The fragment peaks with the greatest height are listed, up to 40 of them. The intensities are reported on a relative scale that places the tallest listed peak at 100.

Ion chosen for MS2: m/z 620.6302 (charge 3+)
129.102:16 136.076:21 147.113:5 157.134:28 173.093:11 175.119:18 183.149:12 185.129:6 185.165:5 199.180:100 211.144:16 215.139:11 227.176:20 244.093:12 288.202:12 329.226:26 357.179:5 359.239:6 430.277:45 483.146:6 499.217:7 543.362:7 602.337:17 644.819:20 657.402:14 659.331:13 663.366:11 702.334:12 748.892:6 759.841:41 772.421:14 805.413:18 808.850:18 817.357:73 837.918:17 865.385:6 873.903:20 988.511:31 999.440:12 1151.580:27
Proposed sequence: LIDN[+0.9840]DHYDSENIAAIR
ID confidence: very strong, 99%
Modified residues: deamidation on N4 | Chemical formula: C79H122N22O30 | Error: -0.5 ppm | Matched intensity: 72% | Bond coverage: 13 of 15 | Protein match: Spectrin alpha chain, erythrocytic 1 (Spta1, P08032) | Position in protein: 540-555 | Species: Mus musculus | Neutral mass: 1858.869 Da | Order not fixed by the main ion series: D8-E10
Assigned peaks:
129.102 16 unassigned
136.076 21 Imm-Y
147.113 5 unassigned
157.134 28 internal IA-CO
173.093 11 unassigned
175.119 18 y1
183.149 12 unassigned
185.129 6 internal IA
185.165 5 unassigned
199.180 100 a2
211.144 16 unassigned
215.139 11 unassigned
227.176 20 b2
244.093 12 internal EN
288.202 12 y2
329.226 26 unassigned
357.179 5 internal ENI
359.239 6 y3
430.277 45 y4
483.146 6 internal DN[+0.9840]DH
499.217 7 unassigned
543.362 7 y5
602.337 17 unassigned
644.819 20 y11^2
657.402 14 y6
659.331 13 unassigned
663.366 11 unassigned
702.334 12 y12^2
748.892 6 unassigned
759.841 41 y13^2
772.421 14 unassigned
805.413 18 unassigned
808.850 18 y14-NH3^2
817.357 73 y14^2
837.918 17 unassigned
865.385 6 y15-NH3^2
873.903 20 y15^2
988.511 31 y9
999.440 12 unassigned
1151.580 27 y10

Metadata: Species: Mus musculus. The sample: material: brain. Protease used: trypsin. Which instrument? Q Exactive.